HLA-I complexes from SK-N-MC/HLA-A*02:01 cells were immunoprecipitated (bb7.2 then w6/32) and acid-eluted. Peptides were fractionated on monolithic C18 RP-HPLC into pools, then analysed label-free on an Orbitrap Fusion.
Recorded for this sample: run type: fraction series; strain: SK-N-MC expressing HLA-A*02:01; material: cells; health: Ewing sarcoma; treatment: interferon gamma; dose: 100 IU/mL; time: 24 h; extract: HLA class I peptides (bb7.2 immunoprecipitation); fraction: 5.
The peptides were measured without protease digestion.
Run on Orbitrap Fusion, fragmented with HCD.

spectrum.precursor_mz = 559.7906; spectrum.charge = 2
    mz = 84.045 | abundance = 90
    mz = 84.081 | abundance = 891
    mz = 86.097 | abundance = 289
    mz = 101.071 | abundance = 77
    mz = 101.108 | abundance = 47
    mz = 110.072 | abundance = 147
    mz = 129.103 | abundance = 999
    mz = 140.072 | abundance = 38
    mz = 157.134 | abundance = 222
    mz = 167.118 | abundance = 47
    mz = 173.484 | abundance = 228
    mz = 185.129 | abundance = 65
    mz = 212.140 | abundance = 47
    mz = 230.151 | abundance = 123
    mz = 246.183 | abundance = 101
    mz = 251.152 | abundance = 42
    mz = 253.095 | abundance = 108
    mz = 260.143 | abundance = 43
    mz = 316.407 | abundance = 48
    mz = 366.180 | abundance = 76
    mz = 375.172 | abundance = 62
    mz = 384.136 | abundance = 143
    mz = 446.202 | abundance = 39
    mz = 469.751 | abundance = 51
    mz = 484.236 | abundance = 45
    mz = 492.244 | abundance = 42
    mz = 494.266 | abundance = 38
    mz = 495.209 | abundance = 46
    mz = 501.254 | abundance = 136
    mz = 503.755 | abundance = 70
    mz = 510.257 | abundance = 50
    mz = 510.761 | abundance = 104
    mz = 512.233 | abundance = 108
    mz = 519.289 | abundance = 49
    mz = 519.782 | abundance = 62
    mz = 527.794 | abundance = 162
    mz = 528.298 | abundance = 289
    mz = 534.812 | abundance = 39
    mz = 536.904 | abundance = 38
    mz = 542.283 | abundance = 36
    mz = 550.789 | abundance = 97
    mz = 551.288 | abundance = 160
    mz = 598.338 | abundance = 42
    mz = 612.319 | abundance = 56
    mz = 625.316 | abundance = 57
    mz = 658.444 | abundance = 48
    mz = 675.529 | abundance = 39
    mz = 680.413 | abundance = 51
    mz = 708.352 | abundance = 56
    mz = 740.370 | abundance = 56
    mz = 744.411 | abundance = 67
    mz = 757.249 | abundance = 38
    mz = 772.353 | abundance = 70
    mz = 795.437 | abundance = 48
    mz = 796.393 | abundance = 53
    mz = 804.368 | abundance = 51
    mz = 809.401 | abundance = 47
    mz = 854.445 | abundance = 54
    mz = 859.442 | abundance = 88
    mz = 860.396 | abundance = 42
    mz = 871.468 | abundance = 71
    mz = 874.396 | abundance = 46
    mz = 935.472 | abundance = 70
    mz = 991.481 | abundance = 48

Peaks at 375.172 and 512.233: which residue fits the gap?
Taking the difference yields 137.061, in agreement with histidine (H), residue mass 137.059.

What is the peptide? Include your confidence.
KMDHLM[Oxidation]TKV, 0.99

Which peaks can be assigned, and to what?
84.08: Imm-K-NH3 | 86.10: Imm-L/I | 101.11: a1 | 110.07: Imm-H | 246.18: y2 | 260.14: b2 | 366.18: int(DHL) | 375.17: b3 | 384.14: int(MDH) | 484.24: a4 | 492.24: b8-H2O++ | 494.27: y4 | 495.21: b4-NH3 | 501.25: b8++ | 512.23: b4 | 527.79: p-CH4SO++ | 550.79: p-H2O++ | 625.32: b5 | 680.41: y6-CH4SO | 708.35: b6-CH4SO | 744.41: y6 | 772.35: b6 | 795.44: y7-CH4SO | 809.40: b7-CH4SO | 859.44: y7

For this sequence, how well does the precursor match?
Theoretical m/z = 559.7885, thus error = +3.8 ppm.

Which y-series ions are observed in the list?
y2, y4, y6 and y7.